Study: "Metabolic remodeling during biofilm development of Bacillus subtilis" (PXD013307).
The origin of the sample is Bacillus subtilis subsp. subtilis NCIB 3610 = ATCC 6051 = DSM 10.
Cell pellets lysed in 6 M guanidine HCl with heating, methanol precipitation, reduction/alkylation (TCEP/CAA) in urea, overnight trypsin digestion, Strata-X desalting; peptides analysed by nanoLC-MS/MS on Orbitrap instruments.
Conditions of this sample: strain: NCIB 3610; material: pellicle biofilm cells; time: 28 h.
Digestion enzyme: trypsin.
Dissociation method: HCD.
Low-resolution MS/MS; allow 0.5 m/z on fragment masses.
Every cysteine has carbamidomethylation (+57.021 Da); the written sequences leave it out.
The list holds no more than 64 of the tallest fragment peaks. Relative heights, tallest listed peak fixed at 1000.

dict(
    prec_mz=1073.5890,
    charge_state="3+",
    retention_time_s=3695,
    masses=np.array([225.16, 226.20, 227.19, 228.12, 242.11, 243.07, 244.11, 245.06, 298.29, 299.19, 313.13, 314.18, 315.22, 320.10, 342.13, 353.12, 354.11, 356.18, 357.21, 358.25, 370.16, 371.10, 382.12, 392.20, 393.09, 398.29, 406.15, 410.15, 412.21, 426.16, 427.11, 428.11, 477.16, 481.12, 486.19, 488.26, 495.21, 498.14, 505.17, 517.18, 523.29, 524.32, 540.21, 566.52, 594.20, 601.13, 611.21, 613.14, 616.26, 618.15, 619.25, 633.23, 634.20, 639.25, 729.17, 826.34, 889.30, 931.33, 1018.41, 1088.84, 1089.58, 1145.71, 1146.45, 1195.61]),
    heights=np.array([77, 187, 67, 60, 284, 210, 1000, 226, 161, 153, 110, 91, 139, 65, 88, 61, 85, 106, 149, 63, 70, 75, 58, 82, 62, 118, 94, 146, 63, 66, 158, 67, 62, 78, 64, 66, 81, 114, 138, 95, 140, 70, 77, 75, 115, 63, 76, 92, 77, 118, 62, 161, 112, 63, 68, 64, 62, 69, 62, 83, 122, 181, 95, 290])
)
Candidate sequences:
1. LALQNAGYVINAIQVGGYKPSTVIDFEIPK: 90%
Theoretical neutral mass: 3217.7387 Da | Mass error: +2.0 ppm | Protein: Alpha-galactosidase (melA, O34645) | Location: 71-100 | Measured neutral mass: 3217.745 Da | Residues whose order the peaks leave open: L1-L3, G7-I10, N11-D25, P29-K30
Identified fragments:
226.20,y2-18
244.11,y2
298.29,b3
357.21,y3
398.29,a4
426.16,b4
486.19,y4
523.29,b5-17
540.21,b5
594.20,b6-17
611.21,b6
616.26,y5-17
633.23,y5
1088.84,y20^2